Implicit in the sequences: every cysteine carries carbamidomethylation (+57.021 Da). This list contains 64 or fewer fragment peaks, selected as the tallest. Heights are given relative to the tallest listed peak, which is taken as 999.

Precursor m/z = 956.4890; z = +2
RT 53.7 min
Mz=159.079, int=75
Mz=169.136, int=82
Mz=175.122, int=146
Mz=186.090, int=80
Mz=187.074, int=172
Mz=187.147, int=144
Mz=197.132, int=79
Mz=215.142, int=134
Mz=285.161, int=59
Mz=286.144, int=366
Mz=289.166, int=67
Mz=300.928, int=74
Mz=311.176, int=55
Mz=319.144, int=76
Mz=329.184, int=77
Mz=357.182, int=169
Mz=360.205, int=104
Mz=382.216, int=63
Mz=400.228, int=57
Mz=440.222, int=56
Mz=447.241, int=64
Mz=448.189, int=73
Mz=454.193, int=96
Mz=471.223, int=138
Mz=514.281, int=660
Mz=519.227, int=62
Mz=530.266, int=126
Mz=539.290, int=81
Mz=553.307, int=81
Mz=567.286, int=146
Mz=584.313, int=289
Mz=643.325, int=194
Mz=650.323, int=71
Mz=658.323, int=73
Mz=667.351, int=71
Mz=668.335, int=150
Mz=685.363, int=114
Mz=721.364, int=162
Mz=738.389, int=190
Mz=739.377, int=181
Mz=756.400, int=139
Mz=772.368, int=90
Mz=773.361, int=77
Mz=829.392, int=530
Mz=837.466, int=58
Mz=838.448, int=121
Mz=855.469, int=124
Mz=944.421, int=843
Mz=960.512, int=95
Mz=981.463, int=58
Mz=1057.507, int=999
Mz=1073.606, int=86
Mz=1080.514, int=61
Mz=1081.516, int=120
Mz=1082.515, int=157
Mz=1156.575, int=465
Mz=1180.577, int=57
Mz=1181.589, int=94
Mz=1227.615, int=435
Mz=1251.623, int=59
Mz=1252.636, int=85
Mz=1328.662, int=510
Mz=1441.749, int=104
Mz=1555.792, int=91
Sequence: DAVANLTAVLN[Deamidated]GEEPQNR
How sure: 99%
Mods: deamidation on N11
Formula: C79H130N24O31
Matched intensity: 77%
Bond coverage: 15 of 17
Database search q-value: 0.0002
Labelled peaks:
159.079  a2
175.122  y1
186.090  internal-AN
187.074  b2
187.147  internal-LT-CO
197.132  internal-LT-H2O
215.142  internal-LT
285.161  internal-VAN
286.144  b3
289.166  y2
329.184  a4
357.182  b4
471.223  b5
514.281  y4
567.286  b6-NH3
584.313  b6
643.325  y5
667.351  b7-H2O
668.335  b7-NH3
685.363  b7
738.389  b8-H2O
739.377  b8-NH3
756.400  b8
772.368  y6
829.392  y7
837.466  b9-H2O
838.448  b9-NH3
855.469  b9
944.421  y8
1057.507  y9
1156.575  y10
1227.615  y11
1328.662  y12
1441.749  y13
1555.792  y14

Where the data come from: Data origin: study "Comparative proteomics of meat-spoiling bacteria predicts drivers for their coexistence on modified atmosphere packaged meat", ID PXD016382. The sample: material: bacterial cells; medium: meat simulation medium; time: exponential growth phase. Peptides were generated by digestion with trypsin. Recorded with HCD fragmentation (instrument: Q Exactive HF-X).